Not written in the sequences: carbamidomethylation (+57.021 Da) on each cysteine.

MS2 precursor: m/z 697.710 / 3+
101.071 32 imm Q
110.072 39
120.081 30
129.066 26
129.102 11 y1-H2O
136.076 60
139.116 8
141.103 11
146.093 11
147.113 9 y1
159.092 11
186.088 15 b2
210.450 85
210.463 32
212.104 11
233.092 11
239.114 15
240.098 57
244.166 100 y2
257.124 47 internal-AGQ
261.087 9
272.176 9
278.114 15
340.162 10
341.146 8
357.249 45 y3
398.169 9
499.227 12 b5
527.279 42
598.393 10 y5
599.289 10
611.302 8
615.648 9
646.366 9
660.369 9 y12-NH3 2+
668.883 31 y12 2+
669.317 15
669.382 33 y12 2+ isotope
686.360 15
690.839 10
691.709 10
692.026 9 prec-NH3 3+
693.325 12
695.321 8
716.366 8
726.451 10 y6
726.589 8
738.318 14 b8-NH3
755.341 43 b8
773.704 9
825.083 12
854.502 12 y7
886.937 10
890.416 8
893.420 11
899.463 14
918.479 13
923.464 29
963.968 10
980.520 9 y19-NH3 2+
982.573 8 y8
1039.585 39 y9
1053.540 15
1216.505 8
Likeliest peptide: NAGQQGQAPSLGQQQQILPK (0.90)
Matched intensity: 39%
Organism: Homo sapiens
Observed mass: 2090.108 Da

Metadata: The sample was sourced from Homo sapiens. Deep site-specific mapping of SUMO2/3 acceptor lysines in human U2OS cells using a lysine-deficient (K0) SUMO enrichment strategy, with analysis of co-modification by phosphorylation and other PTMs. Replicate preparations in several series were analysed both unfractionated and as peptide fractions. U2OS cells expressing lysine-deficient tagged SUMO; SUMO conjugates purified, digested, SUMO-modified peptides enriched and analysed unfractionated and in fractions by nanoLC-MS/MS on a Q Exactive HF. Experimental condition: strain: U2OS; material: cells; method: Q Exactive HF; fraction: F5. Proteolysis was carried out with trypsin. Fragmentation type: HCD.